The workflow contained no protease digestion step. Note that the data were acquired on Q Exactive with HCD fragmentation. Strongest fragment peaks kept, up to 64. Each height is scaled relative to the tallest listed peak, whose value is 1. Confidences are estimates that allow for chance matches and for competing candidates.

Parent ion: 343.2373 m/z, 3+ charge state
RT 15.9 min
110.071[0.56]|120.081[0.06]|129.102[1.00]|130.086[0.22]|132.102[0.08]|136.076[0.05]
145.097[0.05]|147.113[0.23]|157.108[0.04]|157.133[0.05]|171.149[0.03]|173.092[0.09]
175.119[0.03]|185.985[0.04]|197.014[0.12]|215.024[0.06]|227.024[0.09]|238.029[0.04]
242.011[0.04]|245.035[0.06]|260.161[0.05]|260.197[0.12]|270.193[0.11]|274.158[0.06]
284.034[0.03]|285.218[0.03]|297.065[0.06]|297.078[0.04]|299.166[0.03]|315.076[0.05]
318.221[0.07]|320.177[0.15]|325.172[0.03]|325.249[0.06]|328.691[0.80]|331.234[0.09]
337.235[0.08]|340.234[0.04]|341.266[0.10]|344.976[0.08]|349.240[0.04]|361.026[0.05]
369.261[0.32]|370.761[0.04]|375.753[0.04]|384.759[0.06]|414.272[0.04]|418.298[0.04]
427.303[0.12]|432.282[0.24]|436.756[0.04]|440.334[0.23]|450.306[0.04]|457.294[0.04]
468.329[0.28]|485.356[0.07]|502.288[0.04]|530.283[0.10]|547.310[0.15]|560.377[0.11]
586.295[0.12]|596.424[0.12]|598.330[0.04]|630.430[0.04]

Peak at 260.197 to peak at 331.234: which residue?
Gap 71.037: alanine (A), residue mass 71.037.

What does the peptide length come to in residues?
Residues: 9.

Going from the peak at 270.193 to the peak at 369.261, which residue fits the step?
The distance between the peaks is 99.068, which fits the residue mass of valine (V), 99.068.

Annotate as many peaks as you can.
147.113: y1, 260.197: y2, 331.234: y3, 432.282: y4, 560.377: y5, 270.193: b2, 369.261: b3, 468.329: b4, 596.424: b5, 349.240: b6^2+, 384.759: b7^2+, 129.102: y1-H2O, 130.086: y1-NH3, 414.272: y4-H2O, 340.234: b6-H2O^2+, 375.753: b7-H2O^2+, 341.266: a3, 440.334: a4, 337.235: precursor-H2O^3+

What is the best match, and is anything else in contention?
RLVVKTALK (99%)

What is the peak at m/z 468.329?
The ion at m/z 468.329 is b4, corresponding to the first 4 residues (RLVV), charge 1+.

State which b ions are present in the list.
b2, b3, b4, b5, b6 and b7.

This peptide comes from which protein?
FH1/FH2 domain-containing protein 1 (FHOD1, Q9Y613), residues 216 to 224; the same sequence is also encoded elsewhere (other genes: 1).

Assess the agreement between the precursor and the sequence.
The calculated m/z is 343.2377, so the error is -1.2 ppm.